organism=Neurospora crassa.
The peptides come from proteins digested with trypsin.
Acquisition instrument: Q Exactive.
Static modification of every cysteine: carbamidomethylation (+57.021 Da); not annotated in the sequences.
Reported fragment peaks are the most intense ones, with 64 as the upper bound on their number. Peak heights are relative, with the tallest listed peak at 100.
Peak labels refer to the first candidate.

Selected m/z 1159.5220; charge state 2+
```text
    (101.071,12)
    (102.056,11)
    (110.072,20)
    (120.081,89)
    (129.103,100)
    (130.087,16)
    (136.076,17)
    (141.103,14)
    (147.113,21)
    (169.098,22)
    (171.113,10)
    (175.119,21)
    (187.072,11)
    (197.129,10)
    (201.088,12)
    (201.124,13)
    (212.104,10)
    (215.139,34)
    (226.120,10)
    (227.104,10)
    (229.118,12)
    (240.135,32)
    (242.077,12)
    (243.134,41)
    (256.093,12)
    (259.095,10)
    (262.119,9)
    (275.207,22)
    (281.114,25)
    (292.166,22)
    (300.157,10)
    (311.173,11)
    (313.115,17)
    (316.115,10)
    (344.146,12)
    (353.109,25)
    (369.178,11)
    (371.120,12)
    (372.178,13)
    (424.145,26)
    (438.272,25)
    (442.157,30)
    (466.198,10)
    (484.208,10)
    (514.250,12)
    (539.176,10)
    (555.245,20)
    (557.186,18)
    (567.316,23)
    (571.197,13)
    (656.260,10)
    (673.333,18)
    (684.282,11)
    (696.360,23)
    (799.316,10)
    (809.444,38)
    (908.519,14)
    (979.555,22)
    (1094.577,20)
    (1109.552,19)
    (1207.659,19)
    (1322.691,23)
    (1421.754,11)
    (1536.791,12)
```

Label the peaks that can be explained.
147.113: y1 +K | 275.207: y2 +K | 438.272: y3 +Y | 567.316: y4 +E | 696.360: y5 +E | 809.444: y6 +L | 908.519: y7 +V | 979.555: y8 +A | 1094.577: y9 +D | 1207.659: y10 +L | 1322.691: y11 +D | 1421.754: y12 +V | 1536.791: y13 +D | 243.134: b2 +IE | 300.157: b3 +G | 129.103: y1-H2O | 130.087: y1-NH3 | 369.178: b4-H3PO4 | 484.208: b5-H3PO4 | 555.245: b6-H3PO4 | 684.282: b7-H3PO4 | 799.316: b8-H3PO4 | 215.139: a2 | 316.115: int(DAE) | 344.146: int(EDV) | 372.178: int(LEE) | 102.056: imm(E) | 136.076: imm(Y)

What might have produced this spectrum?
IEGS[Phospho]DAEDVDLDAVLEEYKK (99%)

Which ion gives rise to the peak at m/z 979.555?
It is y8 at m/z 979.555: the last 8 residues (AVLEEYKK), charge 1+.

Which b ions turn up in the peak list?
b2 and b3.